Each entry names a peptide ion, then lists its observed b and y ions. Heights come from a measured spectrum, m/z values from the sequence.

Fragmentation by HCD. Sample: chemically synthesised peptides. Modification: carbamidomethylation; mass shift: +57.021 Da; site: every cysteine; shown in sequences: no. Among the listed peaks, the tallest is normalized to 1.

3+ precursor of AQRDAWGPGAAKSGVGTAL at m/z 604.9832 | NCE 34
132.102;0.80 y1
200.103;0.05 b2
203.139;0.48 y2
304.187;0.02 y3
356.204;0.08 b3
364.677;0.03 b6++
393.188;0.20 b7++
441.714;0.07 b8++
470.225;0.09 b9++
471.231;0.18 b4
505.744;0.06 b10++
514.790;0.10 y12++
541.262;0.03 b11++
542.268;0.27 b5
604.330;0.05 y7
648.826;0.05 b13++
677.337;0.10 b14++
726.871;0.05 b15++
728.347;0.62 b6
732.425;0.08 y8
755.381;0.05 b16++
785.369;1.00 b7
803.462;0.12 y9
805.905;0.03 b17++
841.424;0.05 b18++
874.499;0.04 y10
882.422;0.03 b8
931.521;0.08 y11
939.443;0.12 b9
1010.480;0.19 b10
1028.573;0.04 y12
1081.517;0.31 b11
1085.595;0.04 y13
1209.612;0.04 b12

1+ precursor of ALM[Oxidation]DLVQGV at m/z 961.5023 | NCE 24
303.166;0.04 y3
332.164;0.03 b3
402.235;0.05 y4
447.191;0.14 b4
515.319;0.02 y5
560.275;0.68 b5
630.346;0.02 y6
659.343;1.00 b6
777.381;0.04 y7
787.402;0.45 b7
844.423;0.24 b8

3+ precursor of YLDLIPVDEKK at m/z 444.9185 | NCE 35
147.113;0.22 y1
275.208;0.15 y2
277.155;0.21 b2
358.203;0.39 y6++
392.182;0.85 b3
404.250;0.12 y3
414.745;0.02 y7++
505.266;0.18 b4
519.277;0.32 y4
618.346;0.25 y5
618.350;0.25 b5
715.398;1.00 y6
715.403;1.00 b6
828.483;0.04 y7

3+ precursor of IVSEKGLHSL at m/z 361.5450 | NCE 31
110.071;0.34 immonium H
132.102;1.00 y1
213.160;0.04 b2
219.134;0.23 y2
327.700;0.07 y6++
356.193;0.28 y3
435.738;0.14 y8++
476.267;0.04 b9++
526.298;0.19 y5
654.393;0.26 y6
783.436;0.08 y7
870.468;0.15 y8

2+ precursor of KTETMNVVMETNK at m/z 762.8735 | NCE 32
147.113;0.80 y1
261.156;0.78 y2
359.193;0.18 b3
362.203;0.76 y3
491.246;0.28 y4
622.286;1.00 y5
721.355;0.95 y6
804.392;0.30 b7
903.460;0.72 b8
934.466;0.69 y8
1065.507;0.65 y9
1295.597;0.80 y11
1396.645;0.39 y12

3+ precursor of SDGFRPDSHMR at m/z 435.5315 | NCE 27
175.119;0.05 y1
203.066;0.11 b2
222.113;0.03 y3++
260.088;0.01 b3
265.629;0.13 y4++
306.159;0.04 y2
371.669;0.02 y6++
443.218;0.01 y3
449.719;0.04 y7++
523.253;0.06 y8++
530.250;0.08 y4
551.764;1.00 y9++
609.278;0.35 y10++
660.310;0.01 b6
742.330;0.05 y6
775.337;0.05 b7

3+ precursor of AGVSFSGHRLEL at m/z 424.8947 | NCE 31
129.066;0.12 b2
132.102;0.04 y1
228.134;0.02 b3
334.198;0.06 y5++
362.709;0.06 y6++
406.225;0.23 y7++
479.759;0.18 y8++
523.275;0.31 y9++
530.330;0.14 y4
572.809;0.03 y10++
601.320;0.07 y11++
667.389;0.16 y5
724.410;0.43 y6
811.442;1.00 y7
958.510;0.21 y8
1045.542;0.28 y9